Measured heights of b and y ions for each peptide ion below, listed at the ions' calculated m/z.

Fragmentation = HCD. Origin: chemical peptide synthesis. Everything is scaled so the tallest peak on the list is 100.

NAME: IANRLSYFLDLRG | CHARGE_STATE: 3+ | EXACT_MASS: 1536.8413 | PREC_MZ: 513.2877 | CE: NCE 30
peak_mz & Rel. Int. & Annotation \\
1083.583 & 2 & y9 \\
970.499 & 4 & y8 \\
965.520 & 21 & b8 \\
883.467 & 8 & y7 \\
818.452 & 43 & b7 \\
720.404 & 35 & y6 \\
712.886 & 100 & y12 2+ \\
677.367 & 68 & y11 2+ \\
655.389 & 26 & b6 \\
620.346 & 3 & y10 2+ \\
597.319 & 2 & b10 2+ \\
573.336 & 63 & y5 \\
568.357 & 3 & b5 \\
483.264 & 2 & b8 2+ \\
460.251 & 58 & y4 \\
455.272 & 6 & b4 \\
409.730 & 2 & b7 2+ \\
360.706 & 3 & y6 2+ \\
345.224 & 91 & y3 \\
328.198 & 4 & b6 2+ \\
287.171 & 5 & y5 2+ \\
228.140 & 2 & b4 2+ \\
185.128 & 9 & b2 \\

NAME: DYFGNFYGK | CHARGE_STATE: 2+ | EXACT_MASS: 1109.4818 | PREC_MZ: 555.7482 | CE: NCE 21
peak_mz & Rel. Int. & Annotation \\
832.399 & 100 & y7 \\
744.299 & 1 & b6 \\
685.330 & 51 & y6 \\
628.309 & 4 & y5 \\
514.266 & 3 & y4 \\
498.235 & 4 & y8 2+ \\
483.187 & 1 & b4 \\
426.166 & 6 & b3 \\
416.703 & 19 & y7 2+ \\
367.198 & 5 & y3 \\
279.098 & 49 & b2 \\
204.134 & 7 & y2 \\
147.113 & 1 & y1 \\

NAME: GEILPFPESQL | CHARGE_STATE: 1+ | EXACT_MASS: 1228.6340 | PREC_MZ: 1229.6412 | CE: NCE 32
peak_mz & Rel. Int. & Annotation \\
930.493 & 8 & y8 \\
817.409 & 33 & y7 \\
720.356 & 7 & y6 \\
573.288 & 100 & y5 \\
510.292 & 4 & b5 \\
413.239 & 4 & b4 \\
347.193 & 15 & y3 \\
300.155 & 24 & b3 \\
260.160 & 4 & y2 \\
187.071 & 6 & b2 \\

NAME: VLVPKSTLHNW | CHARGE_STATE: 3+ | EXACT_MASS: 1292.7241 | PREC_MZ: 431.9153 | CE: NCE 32
peak_mz & Rel. Int. & Annotation \\
982.510 & 36 & y8 \\
885.458 & 21 & y7 \\
757.363 & 42 & y6 \\
670.331 & 5 & y5 \\
597.835 & 2 & y10 2+ \\
569.283 & 6 & y4 \\
541.293 & 14 & y9 2+ \\
491.759 & 100 & y8 2+ \\
456.199 & 20 & y3 \\
443.233 & 9 & y7 2+ \\
319.140 & 19 & y2 \\
213.160 & 40 & b2 \\
205.097 & 9 & y1 \\

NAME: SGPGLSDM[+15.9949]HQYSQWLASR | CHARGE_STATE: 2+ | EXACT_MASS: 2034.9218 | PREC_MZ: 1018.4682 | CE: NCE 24
peak_mz & Rel. Int. & Annotation \\
1774.785 & 11 & b16 \\
1703.748 & 21 & b15 \\
1624.717 & 20 & y13 \\
1590.664 & 13 & b14 \\
1537.685 & 12 & y12 \\
1422.658 & 24 & y11 \\
1404.585 & 14 & b13 \\
1275.623 & 25 & y10 \\
1189.494 & 12 & b11 \\
1138.564 & 27 & y9 \\
1026.431 & 30 & b10 \\
1010.505 & 40 & y8 \\
974.952 & 15 & y17 2+ \\
946.441 & 100 & y16 2+ \\
898.372 & 21 & b9 \\
869.404 & 10 & y14 2+ \\
847.442 & 31 & y7 \\
812.862 & 34 & y13 2+ \\
761.313 & 10 & b8 \\
760.410 & 5 & y6 \\
711.833 & 6 & y11 2+ \\
632.352 & 19 & y5 \\
614.278 & 14 & b7 \\
499.251 & 7 & b6 \\
446.272 & 19 & y4 \\
412.219 & 19 & b5 \\
333.188 & 25 & y3 \\
262.151 & 14 & y2 \\
175.119 & 8 & y1 \\

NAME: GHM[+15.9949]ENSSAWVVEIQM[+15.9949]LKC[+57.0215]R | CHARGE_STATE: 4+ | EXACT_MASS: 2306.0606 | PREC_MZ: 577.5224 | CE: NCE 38
peak_mz & Rel. Int. & Annotation \\
1192.618 & 19 & y9 \\
1093.549 & 40 & y8 \\
1016.389 & 20 & b9 \\
964.507 & 40 & y7 \\
851.423 & 66 & y6 \\
830.310 & 84 & b8 \\
759.273 & 11 & b7 \\
723.364 & 46 & y5 \\
646.347 & 46 & y10 2+ \\
596.812 & 100 & y9 2+ \\
585.209 & 27 & b5 \\
576.329 & 42 & y4 \\
547.278 & 64 & y8 2+ \\
482.757 & 67 & y7 2+ \\
471.166 & 19 & b4 \\
463.245 & 53 & y3 \\
426.215 & 33 & y6 2+ \\
362.186 & 14 & y5 2+ \\
342.123 & 24 & b3 \\
335.150 & 61 & y2 \\
195.088 & 42 & b2 \\
175.119 & 68 & y1 \\

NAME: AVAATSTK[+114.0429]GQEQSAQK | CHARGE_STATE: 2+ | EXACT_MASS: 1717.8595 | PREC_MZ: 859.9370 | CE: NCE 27
peak_mz & Rel. Int. & Annotation \\
1406.687 & 34 & y12 \\
1305.639 & 67 & y11 \\
1218.607 & 40 & y10 \\
1117.560 & 40 & y9 \\
875.422 & 100 & y8 \\
844.452 & 27 & b8 \\
774.884 & 68 & y14 2+ \\
739.366 & 45 & y13 2+ \\
703.847 & 41 & y12 2+ \\
690.342 & 14 & y6 \\
561.299 & 17 & y5 \\
433.241 & 32 & y4 \\
414.235 & 30 & b5 \\
346.208 & 11 & y3 \\
313.187 & 15 & b4 \\
275.171 & 10 & y2 \\
242.150 & 43 & b3 \\
171.113 & 15 & b2 \\
147.113 & 9 & y1 \\

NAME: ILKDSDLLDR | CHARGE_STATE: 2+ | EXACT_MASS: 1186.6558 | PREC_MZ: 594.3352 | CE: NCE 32
peak_mz & Rel. Int. & Annotation \\
1074.579 & 11 & y9 \\
961.495 & 71 & y8 \\
833.400 & 100 & y7 \\
785.440 & 1 & b7 \\
718.373 & 40 & y6 \\
672.356 & 4 & b6 \\
631.341 & 7 & y5 \\
537.793 & 36 & y9 2+ \\
516.314 & 23 & y4 \\
481.251 & 96 & y8 2+ \\
470.297 & 7 & b4 \\
403.230 & 4 & y3 \\
290.146 & 4 & y2 \\
227.175 & 14 & b2 \\
175.119 & 21 & y1 \\

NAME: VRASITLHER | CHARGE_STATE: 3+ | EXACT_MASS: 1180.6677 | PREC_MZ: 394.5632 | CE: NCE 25
peak_mz & Rel. Int. & Annotation \\
741.462 & 19 & b7 \\
655.352 & 22 & y5 \\
628.378 & 44 & b6 \\
554.305 & 43 & y4 \\
527.330 & 43 & b5 \\
504.285 & 2 & b9 2+ \\
463.756 & 3 & y8 2+ \\
441.220 & 100 & y3 \\
439.764 & 4 & b8 2+ \\
414.246 & 28 & b4 \\
328.180 & 15 & y5 2+ \\
314.692 & 12 & b6 2+ \\
304.162 & 27 & y2 \\
277.656 & 16 & y4 2+ \\
256.177 & 1 & b2 \\
221.114 & 47 & y3 2+ \\
207.627 & 2 & b4 2+ \\
175.119 & 12 & y1 \\

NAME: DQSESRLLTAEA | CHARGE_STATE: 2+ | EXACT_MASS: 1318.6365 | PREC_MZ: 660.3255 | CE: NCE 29
peak_mz & Rel. Int. & Annotation \\
1230.596 & 6 & b11 \\
1101.553 & 72 & b10 \\
1076.558 & 90 & y10 \\
1030.516 & 52 & b9 \\
989.526 & 18 & y9 \\
929.469 & 90 & b8 \\
860.484 & 26 & y8 \\
816.385 & 30 & b7 \\
773.452 & 6 & y7 \\
703.301 & 18 & b6 \\
615.802 & 8 & b11 2+ \\
551.280 & 12 & b10 2+ \\
515.762 & 26 & b9 2+ \\
504.266 & 4 & y5 \\
465.238 & 10 & b8 2+ \\
460.167 & 2 & b4 \\
408.696 & 10 & b7 2+ \\
391.182 & 22 & y4 \\
352.154 & 4 & b6 2+ \\
331.125 & 14 & b3 \\
290.135 & 20 & y3 \\
244.093 & 100 & b2 \\
219.098 & 34 & y2 \\

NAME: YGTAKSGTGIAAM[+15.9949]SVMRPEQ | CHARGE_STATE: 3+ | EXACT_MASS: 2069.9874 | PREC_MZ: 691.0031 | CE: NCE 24
peak_mz & Rel. Int. & Annotation \\
1135.523 & 8 & y10 \\
1078.553 & 22 & b12 \\
1064.486 & 15 & y9 \\
1007.516 & 25 & b11 \\
993.449 & 36 & y8 \\
962.966 & 14 & b19 2+ \\
954.469 & 5 & y19 2+ \\
936.479 & 29 & b10 \\
925.959 & 2 & y18 2+ \\
898.445 & 3 & b18 2+ \\
875.435 & 4 & y17 2+ \\
849.919 & 59 & b17 2+ \\
846.414 & 78 & y7 \\
839.916 & 2 & y16 2+ \\
823.394 & 22 & b9 \\
771.868 & 3 & b16 2+ \\
766.373 & 3 & b8 \\
759.382 & 36 & y6 \\
706.348 & 5 & b15 2+ \\
665.325 & 3 & b7 \\
660.313 & 100 & y5 \\
656.814 & 13 & b14 2+ \\
624.807 & 2 & y11 2+ \\
613.298 & 17 & b13 2+ \\
608.304 & 2 & b6 \\
568.265 & 6 & y10 2+ \\
539.780 & 28 & b12 2+ \\
532.747 & 15 & y9 2+ \\
529.273 & 44 & y4 \\
521.272 & 7 & b5 \\
504.261 & 35 & b11 2+ \\
497.228 & 23 & y8 2+ \\
468.743 & 16 & b10 2+ \\
393.177 & 4 & b4 \\
373.172 & 36 & y3 \\
322.140 & 5 & b3 \\
221.092 & 3 & b2 \\
147.076 & 24 & y1 \\